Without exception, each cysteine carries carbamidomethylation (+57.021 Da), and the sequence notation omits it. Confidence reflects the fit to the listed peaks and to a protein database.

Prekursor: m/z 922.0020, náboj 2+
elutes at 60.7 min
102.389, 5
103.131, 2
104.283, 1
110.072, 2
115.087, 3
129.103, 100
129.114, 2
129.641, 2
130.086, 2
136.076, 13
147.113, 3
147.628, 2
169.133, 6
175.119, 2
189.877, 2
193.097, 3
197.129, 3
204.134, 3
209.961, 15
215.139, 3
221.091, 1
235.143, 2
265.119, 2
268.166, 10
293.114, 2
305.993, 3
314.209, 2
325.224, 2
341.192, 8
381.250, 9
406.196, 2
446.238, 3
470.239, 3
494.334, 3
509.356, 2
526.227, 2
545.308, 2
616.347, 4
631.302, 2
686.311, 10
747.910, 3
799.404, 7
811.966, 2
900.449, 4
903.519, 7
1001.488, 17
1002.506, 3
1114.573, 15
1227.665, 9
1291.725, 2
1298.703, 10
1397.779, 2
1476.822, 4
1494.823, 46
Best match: GYKPVALLTTISEEHGK 99%
Mods: none; Elemental formula: C83H135N21O26; Precursor error: +0.4 ppm; Cleavages seen: 14 of 16; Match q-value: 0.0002; Protein match: ATP-binding protein (CD630_14170, Q18BT6); Position in protein: 33-49; Taxon: Clostridioides difficile; Residues whose order the peaks leave open: G1-Y2, S12-E13
Explained peaks: 129.103: y1-H2O; 1494.823: y14; 1001.488: y9; 1114.573: y10; 136.076: imm. Y; 268.166: int. PVA; 686.311: y6; 1298.703: y12; 381.250: int. PVAL; 1227.665: y11; 341.192: y3; 799.404: y7; 169.133: int. PV-CO; 616.347: b6; 1476.822: y14-H2O; 900.449: y8; 446.238: b4; 747.910: y14++; 197.129: int. PV; 147.113: y1; 193.097: a2; 494.334: int. PVALL; 470.239: y4; 215.139: int. LT; 204.134: y2; 130.086: y1-NH3; 811.966: y15++; 1397.779: y13; 110.072: imm. H; 545.308: b5; 325.224: int. KPV; 221.091: b2

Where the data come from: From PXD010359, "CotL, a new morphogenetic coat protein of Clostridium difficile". Sample species: Clostridioides difficile 630. Sample details: strain: 630; material: spores; extract: total spore proteins, urea 8 M. Enzyme: trypsin. Fragmentation: HCD; instrument: Q Exactive HF.